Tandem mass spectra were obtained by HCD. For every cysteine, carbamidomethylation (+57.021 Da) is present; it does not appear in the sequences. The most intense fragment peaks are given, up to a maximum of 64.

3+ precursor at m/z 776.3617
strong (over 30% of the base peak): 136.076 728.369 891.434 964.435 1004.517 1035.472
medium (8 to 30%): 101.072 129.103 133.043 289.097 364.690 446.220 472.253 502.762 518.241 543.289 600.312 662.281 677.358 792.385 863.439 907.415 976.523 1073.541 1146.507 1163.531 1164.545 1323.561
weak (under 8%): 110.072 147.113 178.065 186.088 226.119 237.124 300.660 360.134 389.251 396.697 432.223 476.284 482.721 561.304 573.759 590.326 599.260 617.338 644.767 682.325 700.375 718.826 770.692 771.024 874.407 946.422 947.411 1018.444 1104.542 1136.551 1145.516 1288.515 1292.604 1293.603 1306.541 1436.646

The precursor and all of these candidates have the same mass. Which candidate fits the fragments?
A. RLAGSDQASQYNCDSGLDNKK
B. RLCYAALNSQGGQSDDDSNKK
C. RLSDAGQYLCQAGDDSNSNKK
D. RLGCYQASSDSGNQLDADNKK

RLSDAGQYLCQAGDDSNSNKK, choice C. In terms of matched b and y ions, the counts are 6 for A, 3 for B, 30 for C and 2 for D.

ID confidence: 99%
Assignments: b7 = 728.369; b8 = 891.434; y9 = 964.435; b9 = 1004.517; immonium Y = 136.076; y10 = 1035.472; y12 = 1323.561; y11-NH3 = 1146.507; b10 = 1164.545; b8++ = 446.220; immonium C(cam) = 133.043; y6 = 677.358; a9 = 976.523; CQ internal = 289.097; a8 = 863.439; y7 = 792.385; y8 = 907.415; y11 = 1163.531; b5 = 543.289; b6 = 600.312; b7++ = 364.690; b4 = 472.253; b9++ = 502.762; immonium Q = 101.072; y1-H2O = 129.103; y10++ = 518.241; y12++ = 662.281; y9-NH3 = 947.411; y10-NH3 = 1018.444; y11-NH3++ = 573.759; y13 = 1436.646; y12-NH3 = 1306.541; a7 = 700.375; p-NH3+++ 13C = 771.024; y4 = 476.284; b11 13C = 1293.603; y1 = 147.113; y11-H2O = 1145.516; b11 = 1292.604; y9-H2O = 946.422; b12++ = 682.325; y3 = 389.251; y9++ = 482.721; y5 = 590.326; y7++ = 396.697; CQA internal = 360.134; a10 = 1136.551; p-NH3+++ = 770.692; b6++ = 300.660; GQ internal = 186.088; y13++ = 718.826; b8-NH3 = 874.407